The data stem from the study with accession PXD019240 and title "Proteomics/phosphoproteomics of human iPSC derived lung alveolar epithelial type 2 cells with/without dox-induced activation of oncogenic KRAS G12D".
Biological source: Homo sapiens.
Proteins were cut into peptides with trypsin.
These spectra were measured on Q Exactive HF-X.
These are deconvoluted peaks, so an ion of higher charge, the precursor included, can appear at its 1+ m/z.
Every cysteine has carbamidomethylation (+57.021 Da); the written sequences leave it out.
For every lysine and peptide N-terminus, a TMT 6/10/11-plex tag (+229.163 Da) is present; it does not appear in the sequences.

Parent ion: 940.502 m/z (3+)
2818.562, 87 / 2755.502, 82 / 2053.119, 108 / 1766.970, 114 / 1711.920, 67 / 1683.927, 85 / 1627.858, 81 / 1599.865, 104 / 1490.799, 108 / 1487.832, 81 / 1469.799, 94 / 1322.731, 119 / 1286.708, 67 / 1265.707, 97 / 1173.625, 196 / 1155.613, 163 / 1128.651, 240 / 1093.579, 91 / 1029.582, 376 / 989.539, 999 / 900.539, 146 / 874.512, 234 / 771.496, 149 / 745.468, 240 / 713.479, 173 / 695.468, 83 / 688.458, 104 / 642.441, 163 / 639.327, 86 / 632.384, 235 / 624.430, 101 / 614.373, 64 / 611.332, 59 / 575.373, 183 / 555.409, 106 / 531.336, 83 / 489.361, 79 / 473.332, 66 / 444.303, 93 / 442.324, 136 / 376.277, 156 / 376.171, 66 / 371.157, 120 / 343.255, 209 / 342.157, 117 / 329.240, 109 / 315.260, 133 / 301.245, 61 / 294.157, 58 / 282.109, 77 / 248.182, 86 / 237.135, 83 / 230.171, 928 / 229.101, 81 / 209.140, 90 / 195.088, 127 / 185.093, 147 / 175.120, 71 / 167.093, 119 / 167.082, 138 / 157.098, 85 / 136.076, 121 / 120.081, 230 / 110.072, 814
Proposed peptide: ITSTIEDPSIFGHVEEM[Oxidation]LKQA (0.99)
Mods: oxidation on M17
Formula: C119[13C]8H205N27[15N]2O40S
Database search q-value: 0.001
Observed mass: 2818.484 Da
Residues whose order the peaks leave open: P8-S9, F11-G12, E15-M17, K19-A21
Matched peaks:
110.072 imm H
120.081 imm F
157.098 int. PS-CO
167.082 int. PS-H2O
167.093 int. GH-CO
185.093 int. PS
195.088 int. GH
209.140 int. HV-CO
230.171 tag ion
237.135 int. HV
294.157 int. GHV
315.260 a(1)
342.157 int. FGH
343.255 b(1)
444.303 b(2)
531.336 b(3)
575.373 y(3)
614.373 b(4)-H2O
632.384 b(4)
639.327 int. PSIFGH
688.458 y(4)
745.468 b(5)
771.496 y(5)-CH4SO
874.512 b(6)
900.539 y(6)-CH4SO
989.539 b(7)
1029.582 y(7)-CH4SO
1093.579 y(7)
1128.651 y(8)-CH4SO
1155.613 b(9)-H2O
1173.625 b(9)
1265.707 y(9)-CH4SO
1286.708 b(10)
1322.731 y(10)-CH4SO
1469.799 y(11)-CH4SO
1490.799 b(12)
1599.865 a(13)
1627.858 b(13)
1766.970 y(14)-CH4SO